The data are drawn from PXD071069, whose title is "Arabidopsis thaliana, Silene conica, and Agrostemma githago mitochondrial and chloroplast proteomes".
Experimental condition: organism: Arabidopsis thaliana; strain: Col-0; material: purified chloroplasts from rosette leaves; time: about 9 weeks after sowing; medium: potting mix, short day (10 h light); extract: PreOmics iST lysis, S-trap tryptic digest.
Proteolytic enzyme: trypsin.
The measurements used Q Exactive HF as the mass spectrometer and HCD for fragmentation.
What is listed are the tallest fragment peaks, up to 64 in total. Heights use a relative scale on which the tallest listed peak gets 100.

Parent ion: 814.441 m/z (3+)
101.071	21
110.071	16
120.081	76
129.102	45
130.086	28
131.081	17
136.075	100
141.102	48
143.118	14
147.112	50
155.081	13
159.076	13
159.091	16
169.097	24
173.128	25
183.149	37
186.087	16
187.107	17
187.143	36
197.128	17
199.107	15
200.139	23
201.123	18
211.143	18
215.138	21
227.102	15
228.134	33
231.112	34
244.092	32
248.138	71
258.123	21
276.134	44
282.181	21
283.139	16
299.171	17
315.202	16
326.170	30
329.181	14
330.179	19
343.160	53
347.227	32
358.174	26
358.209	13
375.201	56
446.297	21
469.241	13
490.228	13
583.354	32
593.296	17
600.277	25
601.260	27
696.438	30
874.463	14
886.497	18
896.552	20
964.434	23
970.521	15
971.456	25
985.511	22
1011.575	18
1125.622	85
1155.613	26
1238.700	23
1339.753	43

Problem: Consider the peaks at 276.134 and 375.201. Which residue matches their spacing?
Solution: The step is 99.067; valine (V) has residue mass 99.068 and matches it.

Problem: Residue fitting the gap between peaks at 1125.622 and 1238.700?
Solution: A gap of 113.078 fits leucine or isoleucine (L/I), residue mass 113.084.

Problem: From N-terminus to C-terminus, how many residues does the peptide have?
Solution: Length: 23 residues.

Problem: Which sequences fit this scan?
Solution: QFVQDVSAGGITINDTVLHVTVK
Assignment confidence: very high

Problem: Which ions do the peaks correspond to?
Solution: y(1) 147.112, y(3) 347.227, y(4) 446.297, y(5) 583.354, y(6) 696.438, y(8) 896.552, y(9) 1011.575, y(10) 1125.622, y(11) 1238.700, y(12) 1339.753, b(2) 276.134, b(3) 375.201, y(1)-H2O 129.102, y(1)-NH3 130.086, y(4)-NH3++ 215.138, b(2)-H2O 258.123, b(3)-NH3 358.174, b(5)-H2O 600.277, b(5)-NH3 601.260, b(10)-H2O 971.456, a(1) 101.071, a(2) 248.138, int SA-CO 131.081, int SA 159.076, int VS-H2O 169.097, int TV-CO 173.128, int AGG 186.087, int VS 187.107, int VQ-CO 200.139, int TV 201.123, int VQ 228.134, int QD 244.092, int AGGI 299.171, int TIN 329.181, int VQD 343.160, int FVQD 490.228, imm(H) 110.071, imm(F) 120.081

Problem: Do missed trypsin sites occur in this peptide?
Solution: Zero missed sites.

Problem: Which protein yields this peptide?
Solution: Aldehyde dehydrogenase family 3 member I1, chloroplastic (ALDH3I1, Q8W033, Arabidopsis thaliana), residues 452 to 474 (shared; other genes: 2).

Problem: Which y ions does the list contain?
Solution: y1, y3, y4, y5, y6, y8, y9, y10, y11 and y12.

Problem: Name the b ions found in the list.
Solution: b2 and b3.